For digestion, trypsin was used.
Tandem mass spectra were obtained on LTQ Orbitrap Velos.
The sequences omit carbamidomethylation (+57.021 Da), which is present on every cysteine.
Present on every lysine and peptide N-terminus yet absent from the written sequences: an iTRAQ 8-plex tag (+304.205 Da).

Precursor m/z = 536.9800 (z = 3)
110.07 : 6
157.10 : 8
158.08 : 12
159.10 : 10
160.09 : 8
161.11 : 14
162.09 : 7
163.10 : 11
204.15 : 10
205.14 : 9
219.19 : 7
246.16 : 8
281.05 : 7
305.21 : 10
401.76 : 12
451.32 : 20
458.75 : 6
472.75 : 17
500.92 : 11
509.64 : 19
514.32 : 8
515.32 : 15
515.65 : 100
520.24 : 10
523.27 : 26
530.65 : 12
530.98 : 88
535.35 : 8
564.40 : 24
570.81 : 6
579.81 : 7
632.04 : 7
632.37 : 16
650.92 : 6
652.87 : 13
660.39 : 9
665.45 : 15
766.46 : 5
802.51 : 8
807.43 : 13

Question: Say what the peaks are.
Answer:
- y1, 451.32
- y2, 564.40
- y3, 665.45
- y4, 802.51
- y4++, 401.76
- b4, 660.39
- b5, 807.43
- b6++, 472.75
- b7++, 523.27
- b8++, 579.81
- b8-H2O++, 570.81
- prec-CH4SO+++, 515.65
- prec-H2O+++, 530.98
- immonium H, 110.07
- cleaved tag, 305.21

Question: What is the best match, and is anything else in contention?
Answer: NGALM(ox)HTLK
Conf.: 0.99

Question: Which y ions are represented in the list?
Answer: y1, y2, y3 and y4.

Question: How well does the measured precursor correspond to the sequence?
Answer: The deviation from the calculated m/z of 536.9832 is -6.0 ppm.

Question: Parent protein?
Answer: Uncharacterized protein (PTTT1_LOCUS38092, A0A8J9TIB5), residues 263 to 271.

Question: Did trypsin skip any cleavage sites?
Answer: Missed sites: 0.